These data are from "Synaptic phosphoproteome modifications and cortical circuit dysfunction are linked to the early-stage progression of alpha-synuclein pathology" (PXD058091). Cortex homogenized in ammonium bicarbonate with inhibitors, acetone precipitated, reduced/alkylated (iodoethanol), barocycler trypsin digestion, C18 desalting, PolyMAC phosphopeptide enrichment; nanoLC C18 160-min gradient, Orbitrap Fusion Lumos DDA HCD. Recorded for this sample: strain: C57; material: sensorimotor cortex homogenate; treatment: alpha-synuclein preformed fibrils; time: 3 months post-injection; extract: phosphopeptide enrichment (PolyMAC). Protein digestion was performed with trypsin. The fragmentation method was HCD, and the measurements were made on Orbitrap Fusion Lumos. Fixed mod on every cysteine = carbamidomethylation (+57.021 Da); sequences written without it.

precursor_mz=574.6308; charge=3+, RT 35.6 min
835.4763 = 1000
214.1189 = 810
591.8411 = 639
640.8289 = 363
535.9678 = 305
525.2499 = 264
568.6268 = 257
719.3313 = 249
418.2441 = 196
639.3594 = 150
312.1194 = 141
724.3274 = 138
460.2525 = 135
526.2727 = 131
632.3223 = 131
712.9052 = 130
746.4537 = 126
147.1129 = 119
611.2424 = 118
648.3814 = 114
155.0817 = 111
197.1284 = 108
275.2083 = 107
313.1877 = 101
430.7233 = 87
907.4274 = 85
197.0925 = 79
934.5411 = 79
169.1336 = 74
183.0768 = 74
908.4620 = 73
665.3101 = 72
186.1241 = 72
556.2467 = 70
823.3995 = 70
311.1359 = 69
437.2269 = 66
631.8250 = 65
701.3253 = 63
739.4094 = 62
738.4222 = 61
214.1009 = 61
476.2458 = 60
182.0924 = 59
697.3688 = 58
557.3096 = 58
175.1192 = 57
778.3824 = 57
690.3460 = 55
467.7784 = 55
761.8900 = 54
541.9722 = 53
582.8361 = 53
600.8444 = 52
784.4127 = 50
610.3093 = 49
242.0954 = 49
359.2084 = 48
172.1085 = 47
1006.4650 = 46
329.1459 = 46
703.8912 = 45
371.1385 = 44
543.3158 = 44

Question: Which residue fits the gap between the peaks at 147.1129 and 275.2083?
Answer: The two peaks differ by 128.0954; this matches lysine (K), residue mass 128.0950.

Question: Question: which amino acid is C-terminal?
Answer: The residue is lysine (K).

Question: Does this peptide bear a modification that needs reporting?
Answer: Yes, report phosphorylation on S8.

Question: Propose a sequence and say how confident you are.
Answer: QAELPNRS[Phospho]PGFGIKK, probability 99%

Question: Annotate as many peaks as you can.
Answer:
147.1129,y1
172.1085,a2
182.0924,b2-H2O
183.0768,b2-NH3
275.2083,y2
311.1359,b3-H2O
312.1194,b3-NH3
329.1459,b3
526.2727,y9-H2O²⁺
541.9722,p-H3PO4³⁺
543.3158,y10-H3PO4²⁺
568.6268,p-H2O³⁺
591.8411,y11-H3PO4²⁺
631.8250,y11-H2O²⁺
632.3223,y11-NH3²⁺
640.8289,y11²⁺
648.3814,y12-H3PO4²⁺
697.3688,y12²⁺
712.9052,y13-H3PO4²⁺
746.4537,y7
761.8900,y13²⁺
Likely co-fragmented peptide: VNVPVIGGHAGK [z=2] - b2 214.1189, b3 313.1877, y7 639.3594, y8 738.4222, y9 835.4763, y10 934.5411